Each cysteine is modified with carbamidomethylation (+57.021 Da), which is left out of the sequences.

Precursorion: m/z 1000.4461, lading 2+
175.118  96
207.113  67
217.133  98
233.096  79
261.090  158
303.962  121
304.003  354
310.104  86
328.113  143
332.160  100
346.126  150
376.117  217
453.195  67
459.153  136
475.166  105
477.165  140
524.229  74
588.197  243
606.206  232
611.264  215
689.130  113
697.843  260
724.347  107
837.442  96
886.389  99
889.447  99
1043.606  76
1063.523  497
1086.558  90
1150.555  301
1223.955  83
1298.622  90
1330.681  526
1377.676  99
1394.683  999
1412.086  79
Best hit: MEDTEPFSPELLSAMM[Oxidation]R
Certainty: 55%
Close rivals: MEDTEPFSPELLSAM[Oxidation]MR (prob. 40%)
Peak annotations (top candidate): 175.118 is y1, 233.096 is a2, 261.090 is b2, 328.113 is internal EDT-H2O, 332.160 is internal PFS, 346.126 is internal EDT, 376.117 is b3, 453.195 is y3, 459.153 is b4-H2O, 475.166 is internal EDTE, 477.165 is b4, 524.229 is y4, 588.197 is b5-H2O, 606.206 is b5, 611.264 is y5, 697.843 is y12++, 724.347 is y6, 1063.523 is y9, 1086.558 is y10-CH4SO, 1150.555 is y10, 1330.681 is y12-CH4SO, 1394.683 is y12

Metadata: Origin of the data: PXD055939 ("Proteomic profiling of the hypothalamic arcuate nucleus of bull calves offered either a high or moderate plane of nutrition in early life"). Organism: Bos taurus. The sample: material: hypothalamic arcuate nucleus. Cleaved with trypsin. The fragmentation method was HCD, and the measurements were made on Q Exactive HF.